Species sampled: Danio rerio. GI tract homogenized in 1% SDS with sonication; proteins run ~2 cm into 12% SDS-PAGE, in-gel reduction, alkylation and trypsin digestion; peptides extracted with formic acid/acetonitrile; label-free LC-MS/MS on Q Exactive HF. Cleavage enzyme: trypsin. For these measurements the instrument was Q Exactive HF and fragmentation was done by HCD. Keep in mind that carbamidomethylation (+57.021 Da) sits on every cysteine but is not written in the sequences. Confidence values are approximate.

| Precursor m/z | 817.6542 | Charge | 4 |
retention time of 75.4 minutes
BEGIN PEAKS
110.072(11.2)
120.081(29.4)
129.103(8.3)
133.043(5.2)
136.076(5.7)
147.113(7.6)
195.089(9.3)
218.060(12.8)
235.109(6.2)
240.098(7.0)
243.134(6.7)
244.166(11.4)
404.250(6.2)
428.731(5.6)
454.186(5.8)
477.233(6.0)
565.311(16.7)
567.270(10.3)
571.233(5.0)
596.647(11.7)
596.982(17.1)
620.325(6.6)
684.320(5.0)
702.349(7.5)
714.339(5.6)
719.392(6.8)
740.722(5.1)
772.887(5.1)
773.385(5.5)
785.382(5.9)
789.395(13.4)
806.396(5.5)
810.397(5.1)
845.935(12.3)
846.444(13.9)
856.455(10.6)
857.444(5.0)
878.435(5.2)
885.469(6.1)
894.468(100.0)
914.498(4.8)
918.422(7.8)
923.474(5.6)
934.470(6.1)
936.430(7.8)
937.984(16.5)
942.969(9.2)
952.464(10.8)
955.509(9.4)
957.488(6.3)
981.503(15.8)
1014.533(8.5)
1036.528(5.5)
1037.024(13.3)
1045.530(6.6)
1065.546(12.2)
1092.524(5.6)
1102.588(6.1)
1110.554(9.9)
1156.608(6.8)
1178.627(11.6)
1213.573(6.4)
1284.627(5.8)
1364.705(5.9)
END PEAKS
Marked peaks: 147.113: y1, 244.166: y2, 565.311: y5, 789.395: y7, 952.464: y8, 1065.546: y9, 1178.627: y10, 1364.705: y11, 845.935: y14^2, 894.468: y15^2, 596.647: y15^3, 937.984: y16^2, 981.503: y17^2, 1045.530: y18^2, 218.060: b2, 936.430: b9, 129.103: y1-H2O, 885.469: y15-H2O^2, 1036.528: y18-H2O^2, 1037.024: y18-NH3^2, 571.233: b6-H2O, 684.320: b7-H2O, 918.422: b9-H2O, 235.109: int SF, 243.134: int LE, 477.233: int SFLE, 110.072: immonium H, 120.081: immonium F, 133.043: immonium C(cam), 136.076: immonium Y, 596.982: y15^3 13C, 846.444: y14^2 13C
Top hit: GCQGSVLSFLEQSSPPQTWLLYSHPSHPK, probability 99%
Mods: only the fixed ones; Formula: C147H219N39O44S; Theoretical neutral mass: 3266.5819 Da; Error: +1.8 ppm; Share of listed intensity explained: 67%; Protein match: exo-alpha-sialidase (neu3.4, A7TUD7); Taxon: Danio rerio